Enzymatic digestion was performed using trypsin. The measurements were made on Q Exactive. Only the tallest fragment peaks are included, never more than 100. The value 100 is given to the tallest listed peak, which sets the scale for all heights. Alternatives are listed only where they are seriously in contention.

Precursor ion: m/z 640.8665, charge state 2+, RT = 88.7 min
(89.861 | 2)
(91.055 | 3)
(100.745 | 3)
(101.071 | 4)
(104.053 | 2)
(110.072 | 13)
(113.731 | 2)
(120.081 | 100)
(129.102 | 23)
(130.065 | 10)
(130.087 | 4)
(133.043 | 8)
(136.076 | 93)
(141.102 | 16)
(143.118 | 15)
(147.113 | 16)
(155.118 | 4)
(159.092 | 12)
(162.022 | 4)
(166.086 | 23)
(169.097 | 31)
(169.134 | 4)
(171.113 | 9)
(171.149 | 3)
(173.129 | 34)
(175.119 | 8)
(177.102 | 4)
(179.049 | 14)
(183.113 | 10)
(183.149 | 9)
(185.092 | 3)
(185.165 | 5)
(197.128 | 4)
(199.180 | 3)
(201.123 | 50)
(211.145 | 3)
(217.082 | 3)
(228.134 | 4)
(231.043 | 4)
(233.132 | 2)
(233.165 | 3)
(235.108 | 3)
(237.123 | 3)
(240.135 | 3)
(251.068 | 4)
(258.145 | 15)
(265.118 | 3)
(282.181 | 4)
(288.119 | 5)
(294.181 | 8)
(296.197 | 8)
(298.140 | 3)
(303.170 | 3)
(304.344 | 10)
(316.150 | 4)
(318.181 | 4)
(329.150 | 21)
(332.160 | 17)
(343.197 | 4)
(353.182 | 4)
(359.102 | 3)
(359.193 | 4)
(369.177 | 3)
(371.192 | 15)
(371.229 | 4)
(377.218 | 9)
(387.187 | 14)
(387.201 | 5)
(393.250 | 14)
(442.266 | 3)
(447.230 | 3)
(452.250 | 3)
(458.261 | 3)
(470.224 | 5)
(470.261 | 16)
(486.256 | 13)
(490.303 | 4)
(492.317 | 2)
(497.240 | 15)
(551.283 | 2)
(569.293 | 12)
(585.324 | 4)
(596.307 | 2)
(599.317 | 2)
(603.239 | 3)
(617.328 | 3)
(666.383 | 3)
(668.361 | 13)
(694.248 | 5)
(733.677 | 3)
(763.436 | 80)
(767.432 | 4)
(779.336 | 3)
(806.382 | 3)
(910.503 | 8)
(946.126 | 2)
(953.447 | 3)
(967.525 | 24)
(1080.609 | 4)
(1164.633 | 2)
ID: LSLGFPSSVVFK
Reliability: 0.99
Elemental formula: C62H97N13O16 | Calculated monoisotopic mass: 1279.7176 Da | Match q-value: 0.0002 | Observed mass: 1279.718 Da
Identified fragments: 120.081 [immonium F]; 129.102 [y1-H2O]; 130.087 [y1-NH3]; 147.113 [y1]; 173.129 [a2]; 183.113 [b2-H2O]; 201.123 [b2]; 240.135 [internal SLG-H2O]; 258.145 [internal SLG]; 294.181 [y2]; 296.197 [b3-H2O]; 318.181 [internal LGF]; 332.160 [internal FPS]; 371.192 [internal PSSV]; 371.229 [b4]; 393.250 [y3]; 470.261 [internal PSSVV]; 492.317 [y4]; 617.328 [internal PSSVVF]; 666.383 [y6]; 763.436 [y7]; 910.503 [y8]; 967.525 [y9]; 1080.609 [y10]